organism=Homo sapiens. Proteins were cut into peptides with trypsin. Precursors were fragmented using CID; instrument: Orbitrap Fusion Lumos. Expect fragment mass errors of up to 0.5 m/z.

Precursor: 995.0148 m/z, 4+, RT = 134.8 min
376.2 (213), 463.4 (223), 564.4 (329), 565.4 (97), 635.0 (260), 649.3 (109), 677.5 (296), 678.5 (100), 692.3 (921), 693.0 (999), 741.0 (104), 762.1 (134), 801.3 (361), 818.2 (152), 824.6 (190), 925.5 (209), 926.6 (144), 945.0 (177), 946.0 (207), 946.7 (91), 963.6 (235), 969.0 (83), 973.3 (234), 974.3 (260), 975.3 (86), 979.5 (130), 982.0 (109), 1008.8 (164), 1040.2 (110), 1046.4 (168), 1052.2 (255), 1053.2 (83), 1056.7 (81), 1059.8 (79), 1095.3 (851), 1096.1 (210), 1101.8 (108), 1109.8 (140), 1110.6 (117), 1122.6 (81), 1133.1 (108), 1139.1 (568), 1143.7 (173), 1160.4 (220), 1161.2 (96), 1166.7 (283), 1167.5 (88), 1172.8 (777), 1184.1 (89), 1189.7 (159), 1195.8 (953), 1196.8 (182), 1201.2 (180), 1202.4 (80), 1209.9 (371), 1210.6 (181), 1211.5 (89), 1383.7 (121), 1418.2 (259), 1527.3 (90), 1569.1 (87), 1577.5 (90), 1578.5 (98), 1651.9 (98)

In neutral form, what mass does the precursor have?
First m/z − 1.00728, then × 4: 3976.030 Da.

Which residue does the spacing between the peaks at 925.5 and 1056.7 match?
Delta = 131.2; match: methionine (M) (residue mass 131.0).

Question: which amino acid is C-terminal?
Lysine, i.e. K.

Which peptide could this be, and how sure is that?
  (+229.16)-K(+229.16)FGNSEFDPPGPNVATTTVSDDVSMTFITSK(+229.16) [almost certain]

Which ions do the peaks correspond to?
m/z 692.3: b8++
m/z 1209.9: b19++
m/z 564.4: y3
m/z 677.5: y4
m/z 635.0: b7++
m/z 973.3: b14++ or y16-NH3++
m/z 463.4: y2
m/z 1160.4: b18++
m/z 376.2: y1
m/z 925.5: y6
m/z 824.6: y5
m/z 1143.7: y8
m/z 1008.8: b15++
m/z 818.2: b11++
m/z 926.6: y6 isotope
m/z 1109.8: b17++
m/z 1383.7: b8
m/z 982.0: y16++
m/z 741.0: b9++
m/z 678.5: y4 isotope
m/z 565.4: y3 isotope
m/z 1577.5: b26++
m/z 1056.7: y7

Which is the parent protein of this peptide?
Eukaryotic translation initiation factor 3 subunit G (EIF3G, O75821), residues 104 to 134.

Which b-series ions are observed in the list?
b7, b8, b9, b11, b15, b17, b18, b19 and b26.

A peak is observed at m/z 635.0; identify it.
m/z: 635.0 | Ion: b7++ | Description: the first 7 residues (KFGNSEF), charge 2+

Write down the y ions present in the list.
y1, y2, y3, y4, y5, y6, y7, y8 and y16.